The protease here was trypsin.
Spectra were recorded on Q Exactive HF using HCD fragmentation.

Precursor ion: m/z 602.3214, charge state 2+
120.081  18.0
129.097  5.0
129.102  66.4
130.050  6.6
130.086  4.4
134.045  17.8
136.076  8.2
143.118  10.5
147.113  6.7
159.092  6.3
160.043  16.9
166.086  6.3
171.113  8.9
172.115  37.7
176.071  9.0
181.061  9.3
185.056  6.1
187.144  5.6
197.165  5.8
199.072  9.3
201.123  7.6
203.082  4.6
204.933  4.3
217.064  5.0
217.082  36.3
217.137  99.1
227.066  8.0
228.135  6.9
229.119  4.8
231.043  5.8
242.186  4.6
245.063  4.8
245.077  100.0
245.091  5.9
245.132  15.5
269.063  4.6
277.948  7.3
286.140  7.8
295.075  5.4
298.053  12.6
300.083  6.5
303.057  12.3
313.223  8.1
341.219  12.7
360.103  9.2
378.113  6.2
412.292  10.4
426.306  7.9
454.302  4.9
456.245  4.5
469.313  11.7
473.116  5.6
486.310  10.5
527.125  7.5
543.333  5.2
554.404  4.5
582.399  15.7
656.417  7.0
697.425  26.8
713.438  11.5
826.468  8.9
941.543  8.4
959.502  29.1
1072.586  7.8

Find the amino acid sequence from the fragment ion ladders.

The precursor's neutral mass is 1202.628 Da, given m/z 602.3214 and charge 2+.

Beginning at water plus a proton (19.018), read the y ions from the C-terminus:
y1 134.045: +115.027 = D
y3 378.113: +244.068 = a gap that could be D + E
y 959.502: +581.389 = residues left unassigned
y 1072.586: +113.084 = L/I
From the last y ion to the intact peptide (MH+): 131.05 = M

Reading from the N-terminal end, the b series starts at a proton (1.007):
b2 245.132: +244.125 = a gap that could be F + P, or L/I + M
b4 486.310: +241.178 = a gap that could be K + L/I
b5 543.333: +57.023 = G
b6 656.417: +113.084 = L/I
b7 713.438: +57.021 = G
b9 941.543: +228.105 = a gap that could be D + L/I, or E + V, or M + P, or N + N
Gap between the last b ion and the whole peptide (MH+, less water): 244.08 = a gap that could be D + E, or M(+15.99) + P

Given the precursor mass, the b ion at 713.438 and the y ion at 378.113 break bonds that are 113.09 apart: L/I
Given the precursor mass, the b ion at 941.543 and the y ion at 378.113 break bonds that are 115.01 apart: D
Given the precursor mass, the b ion at 941.543 and the y ion at 134.045 break bonds that are 129.05 apart: E

Together the steps give ML[241.178 Da]GLGLDED, with each open stretch written as its mass. I and L are not distinguished.

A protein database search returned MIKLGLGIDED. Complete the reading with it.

- KL: calculated 241.179, observed 241.178
Its calculated mass is 1202.622 Da, and the precursor gives 1202.628.

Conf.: confident, 99%
Matched peaks: 245.077 y2-18, 217.137 a2, 959.502 y9, 134.045 y1, 245.132 b2, 341.219 LGLG internal, 713.438 b7, 486.310 b4, 412.292 IKLG internal, 360.103 y3-18, 941.543 b9, 1072.586 y10, 286.140 GID internal, 656.417 b6, 228.135 GLG internal, 378.113 y3, 543.333 b5